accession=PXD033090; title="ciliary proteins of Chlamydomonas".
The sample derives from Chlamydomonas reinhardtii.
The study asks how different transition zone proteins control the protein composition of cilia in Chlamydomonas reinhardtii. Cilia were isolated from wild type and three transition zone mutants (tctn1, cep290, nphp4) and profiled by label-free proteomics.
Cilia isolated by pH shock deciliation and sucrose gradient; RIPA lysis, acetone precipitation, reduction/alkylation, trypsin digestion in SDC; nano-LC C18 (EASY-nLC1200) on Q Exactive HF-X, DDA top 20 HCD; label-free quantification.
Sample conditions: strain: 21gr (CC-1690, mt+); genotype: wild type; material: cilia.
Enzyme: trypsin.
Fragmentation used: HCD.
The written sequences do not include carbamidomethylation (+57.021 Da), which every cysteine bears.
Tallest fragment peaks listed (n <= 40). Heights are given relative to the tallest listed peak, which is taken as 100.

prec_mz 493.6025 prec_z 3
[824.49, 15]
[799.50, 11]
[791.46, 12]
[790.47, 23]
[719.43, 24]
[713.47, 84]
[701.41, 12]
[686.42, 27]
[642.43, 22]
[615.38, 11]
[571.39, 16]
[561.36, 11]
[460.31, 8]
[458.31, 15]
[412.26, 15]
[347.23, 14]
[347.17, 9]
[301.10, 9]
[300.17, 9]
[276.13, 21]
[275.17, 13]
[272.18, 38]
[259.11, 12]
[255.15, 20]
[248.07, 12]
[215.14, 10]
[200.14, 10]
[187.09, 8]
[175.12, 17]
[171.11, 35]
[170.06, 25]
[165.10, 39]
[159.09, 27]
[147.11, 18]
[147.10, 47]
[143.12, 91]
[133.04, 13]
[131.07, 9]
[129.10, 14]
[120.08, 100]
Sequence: GLASCSLAGTTLTVK [almost certain, 99%]
Bond coverage: 7 of 14
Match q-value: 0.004
Labelled peaks:
- a(2), 143.12
- y(5)-H2O++, 272.18
- b(2), 171.11
- y(7), 719.43
- y(8), 790.47
- y(1), 147.11
- y(1)-H2O, 129.10
- y(3), 347.23
- imm C(cam), 133.04
- y(7)-H2O, 701.41
- y(5), 561.36
- y(4), 460.31